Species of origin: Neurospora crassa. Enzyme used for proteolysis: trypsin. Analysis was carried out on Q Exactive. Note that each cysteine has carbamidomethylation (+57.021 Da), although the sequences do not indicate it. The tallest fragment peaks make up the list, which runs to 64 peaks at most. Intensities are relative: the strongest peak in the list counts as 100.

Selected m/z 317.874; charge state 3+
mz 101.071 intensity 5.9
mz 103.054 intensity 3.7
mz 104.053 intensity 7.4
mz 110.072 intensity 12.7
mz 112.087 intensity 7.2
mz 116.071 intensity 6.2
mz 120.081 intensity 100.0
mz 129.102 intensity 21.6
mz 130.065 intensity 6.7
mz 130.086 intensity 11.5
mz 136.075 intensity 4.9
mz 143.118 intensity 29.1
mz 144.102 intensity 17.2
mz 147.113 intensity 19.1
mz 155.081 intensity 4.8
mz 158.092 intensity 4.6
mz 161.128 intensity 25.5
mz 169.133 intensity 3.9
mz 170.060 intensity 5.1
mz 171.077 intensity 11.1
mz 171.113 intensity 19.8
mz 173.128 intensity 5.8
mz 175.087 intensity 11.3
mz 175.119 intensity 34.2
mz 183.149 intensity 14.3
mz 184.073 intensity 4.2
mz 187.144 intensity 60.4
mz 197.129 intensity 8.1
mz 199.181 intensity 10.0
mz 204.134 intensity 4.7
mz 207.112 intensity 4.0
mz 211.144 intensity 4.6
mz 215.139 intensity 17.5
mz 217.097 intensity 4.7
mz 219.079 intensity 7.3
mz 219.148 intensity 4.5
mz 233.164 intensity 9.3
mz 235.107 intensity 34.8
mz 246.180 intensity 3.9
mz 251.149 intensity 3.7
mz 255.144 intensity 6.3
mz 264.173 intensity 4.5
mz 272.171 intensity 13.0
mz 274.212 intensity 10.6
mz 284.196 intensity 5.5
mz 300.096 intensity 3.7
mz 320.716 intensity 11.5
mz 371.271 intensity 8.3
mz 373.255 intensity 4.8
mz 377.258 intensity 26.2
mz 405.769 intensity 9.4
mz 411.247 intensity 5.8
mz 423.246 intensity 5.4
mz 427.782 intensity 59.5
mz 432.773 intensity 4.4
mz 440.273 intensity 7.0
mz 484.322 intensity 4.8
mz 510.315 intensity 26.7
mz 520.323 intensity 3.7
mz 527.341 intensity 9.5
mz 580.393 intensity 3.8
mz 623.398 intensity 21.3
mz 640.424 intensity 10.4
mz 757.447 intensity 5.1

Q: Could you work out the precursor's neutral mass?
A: Multiplying (m/z − 1.00728) by 3 gives a neutral mass of 950.600 Da.

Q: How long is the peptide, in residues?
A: Peptide length = 8 residues.

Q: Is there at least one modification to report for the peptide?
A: No reportable modification.

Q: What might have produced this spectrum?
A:
1) PTLIVRPR (confidence 0.99)

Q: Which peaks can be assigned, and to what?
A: {"imm. R-NH3": 112.087, "y1-NH3": 158.092, "a2": 171.113, "y1": 175.119, "y2-NH3": 255.144, "y4 2+": 264.173, "y2": 272.171, "a3": 284.196, "y5 2+": 320.716, "y6 2+": 377.258, "y3-NH3": 411.247, "y7 2+": 427.782, "y4-NH3": 510.315, "y4": 527.341, "y5-NH3": 623.398, "y5": 640.424}

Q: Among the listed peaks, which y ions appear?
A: y1, y2, y4, y5, y6 and y7.

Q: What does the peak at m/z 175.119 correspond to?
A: m/z: 175.119 | Ion: y1 | Description: the last residue (R), charge 1+

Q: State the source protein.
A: Malate synthase, glyoxysomal (acu-9, P28345), residues 163 to 170.

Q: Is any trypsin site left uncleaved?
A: No site was missed.